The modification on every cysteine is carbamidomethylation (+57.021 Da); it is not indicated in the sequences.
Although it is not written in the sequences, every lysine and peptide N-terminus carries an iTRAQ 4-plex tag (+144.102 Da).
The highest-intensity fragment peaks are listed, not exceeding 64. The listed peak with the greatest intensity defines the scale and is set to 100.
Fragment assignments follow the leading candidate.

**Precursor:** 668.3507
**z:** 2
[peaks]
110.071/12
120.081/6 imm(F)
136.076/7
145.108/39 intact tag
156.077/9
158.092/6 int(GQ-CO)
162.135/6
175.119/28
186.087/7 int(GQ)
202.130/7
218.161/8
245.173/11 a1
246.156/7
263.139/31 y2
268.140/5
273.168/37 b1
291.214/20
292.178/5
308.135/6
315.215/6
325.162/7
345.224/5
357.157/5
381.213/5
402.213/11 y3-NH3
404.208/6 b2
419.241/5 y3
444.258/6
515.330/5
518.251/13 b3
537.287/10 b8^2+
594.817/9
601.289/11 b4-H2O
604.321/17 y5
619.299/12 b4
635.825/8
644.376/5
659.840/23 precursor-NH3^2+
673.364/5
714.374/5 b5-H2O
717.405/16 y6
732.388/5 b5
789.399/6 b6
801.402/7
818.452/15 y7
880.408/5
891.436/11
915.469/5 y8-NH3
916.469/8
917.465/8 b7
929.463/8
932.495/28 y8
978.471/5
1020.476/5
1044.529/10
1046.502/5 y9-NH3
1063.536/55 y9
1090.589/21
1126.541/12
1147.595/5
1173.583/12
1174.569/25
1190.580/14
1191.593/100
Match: QMNTLGQRPF
Probability correct: 0.99
Modifications: only the fixed ones | Chemical formula: C55[13C]3H94N17[15N]O16S | Calculated mass: 1334.6887 Da | Precursor error: -1.4 ppm | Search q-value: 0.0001 | Neutral mass: 1334.687 Da | Peptide ends: one end was not made by the enzyme | Residues whose order the peaks leave open: P9-F10

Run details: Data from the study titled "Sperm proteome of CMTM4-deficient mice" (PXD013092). The sample originates from Mus musculus. Recorded for this sample: material: sperm; itraq mix: Cmtm4 knockout and wild type. Digestion was done with trypsin. Run on Q Exactive.